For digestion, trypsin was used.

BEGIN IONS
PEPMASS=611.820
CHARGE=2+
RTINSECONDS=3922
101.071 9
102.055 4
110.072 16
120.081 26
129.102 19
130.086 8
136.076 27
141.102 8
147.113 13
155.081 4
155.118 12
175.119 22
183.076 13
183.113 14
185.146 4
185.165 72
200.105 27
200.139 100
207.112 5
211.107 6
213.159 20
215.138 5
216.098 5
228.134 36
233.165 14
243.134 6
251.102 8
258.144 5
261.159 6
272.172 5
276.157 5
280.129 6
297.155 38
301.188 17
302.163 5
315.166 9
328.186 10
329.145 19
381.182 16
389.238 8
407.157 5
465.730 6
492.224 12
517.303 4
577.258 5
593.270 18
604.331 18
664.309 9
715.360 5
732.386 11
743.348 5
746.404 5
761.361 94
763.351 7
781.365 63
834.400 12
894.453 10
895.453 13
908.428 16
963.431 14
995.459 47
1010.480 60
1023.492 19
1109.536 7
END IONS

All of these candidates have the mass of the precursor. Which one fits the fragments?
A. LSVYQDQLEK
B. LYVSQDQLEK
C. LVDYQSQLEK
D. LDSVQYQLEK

Candidate C: LVDYQSQLEK.

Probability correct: 99%
Annotated peaks: 101.071 -> imm(Q); 102.055 -> imm(E); 129.102 -> y1-H2O; 130.086 -> y1-NH3; 136.076 -> imm(Y); 147.113 -> y1; 185.165 -> a2; 213.159 -> b2; 258.144 -> y2-H2O; 276.157 -> y2; 328.186 -> b3; 389.238 -> y3; 407.157 -> internal DYQ; 517.303 -> y4; 604.331 -> y5; 715.360 -> y6-NH3; 732.386 -> y6; 834.400 -> b7; 895.453 -> y7; 1010.480 -> y8; 1109.536 -> y9